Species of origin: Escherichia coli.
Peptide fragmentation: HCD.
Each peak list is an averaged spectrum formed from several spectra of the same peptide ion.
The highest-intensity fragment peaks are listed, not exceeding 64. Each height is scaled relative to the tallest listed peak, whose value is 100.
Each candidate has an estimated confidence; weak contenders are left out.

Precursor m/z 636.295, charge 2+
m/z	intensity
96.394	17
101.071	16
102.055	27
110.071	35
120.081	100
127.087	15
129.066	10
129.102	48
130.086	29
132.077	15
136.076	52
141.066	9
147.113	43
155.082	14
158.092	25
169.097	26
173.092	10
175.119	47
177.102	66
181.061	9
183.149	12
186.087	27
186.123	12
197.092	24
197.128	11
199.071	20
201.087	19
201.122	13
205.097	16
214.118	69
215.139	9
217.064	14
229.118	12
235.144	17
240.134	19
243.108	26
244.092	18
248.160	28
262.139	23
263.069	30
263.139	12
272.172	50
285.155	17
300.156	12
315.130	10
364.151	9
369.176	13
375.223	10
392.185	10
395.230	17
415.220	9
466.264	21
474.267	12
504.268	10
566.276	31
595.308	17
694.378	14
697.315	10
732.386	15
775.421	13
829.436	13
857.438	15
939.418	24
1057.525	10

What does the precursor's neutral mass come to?
It is 1270.575 Da, since (m/z − 1.00728) × 2 gives that value.

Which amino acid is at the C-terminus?
That is lysine (K).

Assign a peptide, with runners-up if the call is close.
M[Oxidation]DSFSAIEIDK
ID confidence: 0.99

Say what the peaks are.
E immonium: 102.055
F immonium: 120.081
y1-H2O: 129.102
y1-NH3: 130.086
y1: 147.113
b2-CH4SO: 199.071
y2: 262.139
b2: 263.069
y3: 375.223
y4: 504.268
y7: 775.421

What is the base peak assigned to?
At m/z 120.081: F immonium, corresponding to the immonium ion of phenylalanine.

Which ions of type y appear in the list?
y1, y2, y3, y4 and y7.